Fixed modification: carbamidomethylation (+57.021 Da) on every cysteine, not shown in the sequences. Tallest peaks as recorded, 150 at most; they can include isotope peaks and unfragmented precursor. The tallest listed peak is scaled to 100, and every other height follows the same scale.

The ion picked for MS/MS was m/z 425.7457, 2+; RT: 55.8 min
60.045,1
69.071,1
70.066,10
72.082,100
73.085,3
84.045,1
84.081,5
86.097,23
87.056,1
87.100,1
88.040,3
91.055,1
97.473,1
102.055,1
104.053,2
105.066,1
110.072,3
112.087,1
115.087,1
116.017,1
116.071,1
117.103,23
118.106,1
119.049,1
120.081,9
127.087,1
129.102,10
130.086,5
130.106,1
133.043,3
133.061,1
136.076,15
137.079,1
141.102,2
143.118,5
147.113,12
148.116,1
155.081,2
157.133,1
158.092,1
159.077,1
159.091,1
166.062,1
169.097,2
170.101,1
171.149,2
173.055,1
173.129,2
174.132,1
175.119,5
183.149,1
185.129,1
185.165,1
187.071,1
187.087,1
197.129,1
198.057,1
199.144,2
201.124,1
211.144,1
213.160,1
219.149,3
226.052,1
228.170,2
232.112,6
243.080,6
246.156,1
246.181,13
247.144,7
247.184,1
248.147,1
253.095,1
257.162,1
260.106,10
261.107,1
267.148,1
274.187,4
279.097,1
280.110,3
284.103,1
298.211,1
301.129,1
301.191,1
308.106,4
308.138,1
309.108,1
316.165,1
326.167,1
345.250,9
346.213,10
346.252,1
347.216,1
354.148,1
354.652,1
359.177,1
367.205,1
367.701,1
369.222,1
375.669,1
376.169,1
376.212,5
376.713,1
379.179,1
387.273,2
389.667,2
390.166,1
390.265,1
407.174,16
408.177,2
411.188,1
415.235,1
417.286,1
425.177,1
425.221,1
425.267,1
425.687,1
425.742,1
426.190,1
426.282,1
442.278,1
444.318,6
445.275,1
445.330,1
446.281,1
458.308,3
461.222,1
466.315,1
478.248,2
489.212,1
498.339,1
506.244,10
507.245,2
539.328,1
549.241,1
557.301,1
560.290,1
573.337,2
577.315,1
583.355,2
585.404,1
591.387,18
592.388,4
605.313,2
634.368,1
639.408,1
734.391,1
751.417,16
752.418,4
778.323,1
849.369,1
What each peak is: 147.113 = y1 +K, 246.181 = y2 +V, 345.250 = y3 +V, 444.318 = y4 +V, 591.387 = y5 +F, 751.417 = y6 +C, 376.212 = y6^2+, 260.106 = b2 +VC, 407.174 = b3 +F, 506.244 = b4 +V, 605.313 = b5 +V, 129.102 = y1-18, 130.086 = y1-17, 228.170 = y2-18, 734.391 = y6-17, 367.701 = y6-17^2+, 232.112 = a2, 379.179 = a3, 478.248 = a4, 577.315 = a5, 171.149 = int(VV-28), 199.144 = int(VV), 219.149 = int(FV-28), 247.144 = int(FV), 280.110 = int(CF-28), 298.211 = int(VVV), 308.106 = int(CF), 346.213 = int(FVV), 72.082 = imm(V), 84.081 = imm(K-17), 120.081 = imm(F), 133.043 = imm(C(cam)), 73.085 = imm(V) M+1, 130.106 = y1-18 M+1, 148.116 = y1 M+1, 247.184 = y2 M+1, 248.147 = int(FV) M+1, 261.107 = b2 M+1, 309.108 = int(CF) M+1, 346.252 = y3 M+1, 347.216 = int(FVV) M+1, 376.713 = y6^2+ M+1, 408.177 = b3 M+1, 507.245 = b4 M+1, 592.388 = y5 M+1, 752.418 = y6 M+1
Peptide matches:
1. VCFVVVK 99%
Mods: only the fixed ones | Molecular formula: C40H67N9O9S | Calculated monoisotopic mass: 849.4782 Da | Mass error: -1.6 ppm | Matched intensity: 65% | Bond coverage: 6 of 6 | Observed mass: 849.477 Da

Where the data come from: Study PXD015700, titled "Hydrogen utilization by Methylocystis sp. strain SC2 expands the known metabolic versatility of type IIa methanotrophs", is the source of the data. Sample species: Methylocystis hydrogenophila. Proteins were proteolysed with trypsin. Spectrometer: Q Exactive.